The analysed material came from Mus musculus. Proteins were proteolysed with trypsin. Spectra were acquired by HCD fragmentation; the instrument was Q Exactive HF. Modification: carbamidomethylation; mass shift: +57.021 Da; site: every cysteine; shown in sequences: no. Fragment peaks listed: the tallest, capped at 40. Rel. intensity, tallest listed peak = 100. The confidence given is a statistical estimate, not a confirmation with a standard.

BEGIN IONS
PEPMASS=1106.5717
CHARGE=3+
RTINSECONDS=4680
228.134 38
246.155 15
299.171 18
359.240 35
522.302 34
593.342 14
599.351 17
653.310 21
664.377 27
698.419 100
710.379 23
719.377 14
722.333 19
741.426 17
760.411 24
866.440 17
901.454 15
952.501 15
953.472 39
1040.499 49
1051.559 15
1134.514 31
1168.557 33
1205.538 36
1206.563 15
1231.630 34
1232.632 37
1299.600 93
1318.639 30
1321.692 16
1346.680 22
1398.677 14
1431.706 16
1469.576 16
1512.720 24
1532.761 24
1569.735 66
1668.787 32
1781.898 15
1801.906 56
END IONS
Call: AALSAGKVPPETIDSVIVGNVMQSSSDAAYLAR, almost certain, 99%
Chemical formula: C143H237N39O49S; Precursor mass error: -1.2 ppm; Cleavages seen: 18 of 32; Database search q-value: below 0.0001; Taxon: Mus musculus
Identified fragments:
  246.155 y2
  359.240 y3
  522.302 y4
  593.342 y5
  599.351 b7
  653.310 internal PPETID
  664.377 y6
  698.419 b8
  710.379 b15-H2O++
  719.377 b15++
  760.411 b16-NH3++
  866.440 y8
  953.472 y9
  1040.499 y10
  1168.557 y11
  1299.600 y12
  1398.677 y13
  1512.720 y14
  1569.735 y15
  1668.787 y16
  1781.898 y17